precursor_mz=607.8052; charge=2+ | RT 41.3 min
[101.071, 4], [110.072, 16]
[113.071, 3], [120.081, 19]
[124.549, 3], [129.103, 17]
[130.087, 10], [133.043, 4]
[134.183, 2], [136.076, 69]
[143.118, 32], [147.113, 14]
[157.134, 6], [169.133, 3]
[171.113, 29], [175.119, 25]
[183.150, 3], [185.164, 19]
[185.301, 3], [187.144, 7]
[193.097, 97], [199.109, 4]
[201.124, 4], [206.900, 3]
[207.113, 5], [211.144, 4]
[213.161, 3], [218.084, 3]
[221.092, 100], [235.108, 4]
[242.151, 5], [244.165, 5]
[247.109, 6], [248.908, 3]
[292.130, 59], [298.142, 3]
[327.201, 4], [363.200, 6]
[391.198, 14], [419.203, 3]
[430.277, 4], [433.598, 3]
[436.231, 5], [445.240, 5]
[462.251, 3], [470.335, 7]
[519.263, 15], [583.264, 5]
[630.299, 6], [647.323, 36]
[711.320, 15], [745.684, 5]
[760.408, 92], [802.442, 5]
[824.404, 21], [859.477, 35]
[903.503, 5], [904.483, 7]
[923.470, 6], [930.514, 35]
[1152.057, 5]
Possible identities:
1. GYAVLQM(+15.99)NFR | 99%
Error: +3.7 ppm; Intensity explained: 79%; Backbone bonds with an ion: 7 of 9; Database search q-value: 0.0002; Protein: Peptidase S9 prolyl oligopeptidase active sitedomain-containing protein (TPE_2272, S6A4T1); Protein positions: 434-443; Observed mass: 1213.596 Da; Order taken from the database: G1-Y2, N8-F9
Fragment assignments: 101.071 is Imm-Q; 120.081 is Imm-F; 136.076 is Imm-Y; 143.118 is internal AV-CO; 171.113 is internal AV; 175.119 is y1+; 185.164 is internal VL-CO; 193.097 is a2+; 207.113 is internal YA-CO; 213.161 is internal VL; 221.092 is b2+; 235.108 is internal YA; 242.151 is internal LQ; 292.130 is b3+; 363.200 is a4+; 391.198 is b4+; 419.203 is y3-NH3+; 436.231 is y3+; 583.264 is y4+; 647.323 is y5-CH4SO+; 711.320 is y5+; 760.408 is y6-CH4SO+; 824.404 is y6+; 859.477 is y7-CH4SO+; 923.470 is y7+; 930.514 is y8-CH4SO+

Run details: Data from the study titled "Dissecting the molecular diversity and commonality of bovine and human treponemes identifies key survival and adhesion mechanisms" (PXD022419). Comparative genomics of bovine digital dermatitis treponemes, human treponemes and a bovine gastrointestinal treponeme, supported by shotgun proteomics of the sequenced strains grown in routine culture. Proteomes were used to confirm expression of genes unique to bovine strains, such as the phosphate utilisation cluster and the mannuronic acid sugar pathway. Sample details: organism: Treponema pedis; material: cell pellet. Protease: trypsin. Instrument: Q Exactive.